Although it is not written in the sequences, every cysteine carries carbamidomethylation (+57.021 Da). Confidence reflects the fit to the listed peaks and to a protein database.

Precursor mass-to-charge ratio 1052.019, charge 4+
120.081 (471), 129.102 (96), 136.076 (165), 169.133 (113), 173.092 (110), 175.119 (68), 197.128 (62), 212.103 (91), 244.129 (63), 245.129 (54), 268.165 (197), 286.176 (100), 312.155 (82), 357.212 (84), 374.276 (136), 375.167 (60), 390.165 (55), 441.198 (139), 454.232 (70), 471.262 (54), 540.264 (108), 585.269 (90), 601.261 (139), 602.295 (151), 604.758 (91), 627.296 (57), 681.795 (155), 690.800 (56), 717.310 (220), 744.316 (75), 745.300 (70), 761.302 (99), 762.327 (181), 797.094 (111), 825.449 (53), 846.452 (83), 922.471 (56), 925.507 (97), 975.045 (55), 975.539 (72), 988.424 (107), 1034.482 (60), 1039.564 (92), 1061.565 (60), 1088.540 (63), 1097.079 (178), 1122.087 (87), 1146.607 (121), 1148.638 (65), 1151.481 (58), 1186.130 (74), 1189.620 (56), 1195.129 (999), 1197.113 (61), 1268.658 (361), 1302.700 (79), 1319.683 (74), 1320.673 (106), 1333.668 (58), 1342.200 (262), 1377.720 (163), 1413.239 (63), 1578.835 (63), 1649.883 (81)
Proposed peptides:
1. ATIANMCPEYGATAAFFPVDEVSIAYLLQTGREEDKVK - high
PTMs: only the fixed ones | Backbone bonds with an ion: 24 of 37 | Protein match: Cytoplasmic aconitate hydratase (Aco1, P28271) | Neutral mass: 4204.047 Da | Order not fixed by the main ion series: A1-T2, P8-E9, G11-T13, S23-I24, Y26-L27, T30-D35, K36-K38
Peak assignments:
374.276: y3
1061.565: y9
1189.620: y10
1302.700: y11
1578.835: y13
1649.883: y14
825.449: y14 2+
925.507: y16 2+
975.045: y17 2+
1039.564: y18 2+
1097.079: y19 2+
1146.607: y20 2+
1195.129: y21 2+
797.094: y21 3+
1268.658: y22 2+
1342.200: y23 2+
1377.720: y24 2+
1413.239: y25 2+
173.092: b2
286.176: b3
357.212: b4
471.262: b5
602.295: b6
762.327: b7
988.424: b9
1151.481: b10
129.102: y1-H2O
1088.540: y19-NH3 2+
1186.130: y21-H2O 2+
1333.668: y23-NH3 2+
268.165: b3-H2O
454.232: b5-NH3
585.269: b6-NH3
744.316: b7-H2O
745.300: b7-NH3
169.133: internal PV-CO
197.128: internal PV
244.129: internal DK
245.129: internal FP
312.155: internal PVD
390.165: internal PEY
441.198: internal PVDE
540.264: internal PVDEV
627.296: internal PVDEVS
120.081: F immonium
136.076: Y immonium
975.539: y17 2+ isotope

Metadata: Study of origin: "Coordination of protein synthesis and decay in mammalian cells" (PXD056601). Organism: Mus musculus. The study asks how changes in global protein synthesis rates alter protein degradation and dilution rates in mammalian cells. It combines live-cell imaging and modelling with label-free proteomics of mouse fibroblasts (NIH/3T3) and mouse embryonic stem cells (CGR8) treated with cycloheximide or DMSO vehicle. Protease for the digest: trypsin. Mass spectrometer: Orbitrap Exploris 480. Fragmentation method: HCD.